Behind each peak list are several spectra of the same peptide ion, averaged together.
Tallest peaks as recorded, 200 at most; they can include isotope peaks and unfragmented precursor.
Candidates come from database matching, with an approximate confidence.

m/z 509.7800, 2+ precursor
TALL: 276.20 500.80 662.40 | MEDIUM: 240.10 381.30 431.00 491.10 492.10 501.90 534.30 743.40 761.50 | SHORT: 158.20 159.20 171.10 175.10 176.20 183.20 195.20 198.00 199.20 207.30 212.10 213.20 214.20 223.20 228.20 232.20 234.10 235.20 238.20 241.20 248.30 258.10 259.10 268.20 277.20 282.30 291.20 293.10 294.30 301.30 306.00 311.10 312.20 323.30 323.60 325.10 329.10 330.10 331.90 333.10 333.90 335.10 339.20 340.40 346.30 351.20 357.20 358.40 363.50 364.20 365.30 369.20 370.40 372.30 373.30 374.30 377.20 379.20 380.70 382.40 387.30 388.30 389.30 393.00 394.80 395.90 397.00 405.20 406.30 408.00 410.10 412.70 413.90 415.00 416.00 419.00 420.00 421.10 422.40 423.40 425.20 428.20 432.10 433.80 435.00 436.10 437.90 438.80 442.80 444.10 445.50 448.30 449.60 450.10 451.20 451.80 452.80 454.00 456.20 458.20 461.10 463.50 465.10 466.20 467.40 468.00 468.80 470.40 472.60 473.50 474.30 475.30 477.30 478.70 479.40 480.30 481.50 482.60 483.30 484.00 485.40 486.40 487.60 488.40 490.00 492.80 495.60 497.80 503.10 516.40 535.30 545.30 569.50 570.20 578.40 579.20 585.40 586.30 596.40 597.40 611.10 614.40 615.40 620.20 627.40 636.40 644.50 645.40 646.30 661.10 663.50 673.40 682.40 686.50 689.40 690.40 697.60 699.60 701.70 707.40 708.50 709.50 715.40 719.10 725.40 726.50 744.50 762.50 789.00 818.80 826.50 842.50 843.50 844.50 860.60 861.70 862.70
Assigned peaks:
  175.10 y1
  240.10 b3-H2O
  276.20 y2
  357.20 b4
  358.40 b4 isotope
  381.30 y6++
  405.20 y3
  406.30 y3 isotope
  431.00 y7++
  500.80 precursor-H2O++
  534.30 y4
  535.30 y4 isotope
  614.40 b6
  615.40 b6 isotope
  662.40 y5
  663.50 y5 isotope
  725.40 b7-H2O
  743.40 b7
  761.50 y6
  762.50 y6 isotope
  860.60 y7
  861.70 y7 isotope
Ranking:
#1 GTVVKEETR 99%
Matched intensity: 56%
Protein match: Advanced glycosylation end product-specific receptor (Ager, Q63495)
Position in protein: 169-177

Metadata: Sample organism: Rattus norvegicus. Tandem mass spectra were obtained by CID. Fragment m/z values are accurate only to about 0.5.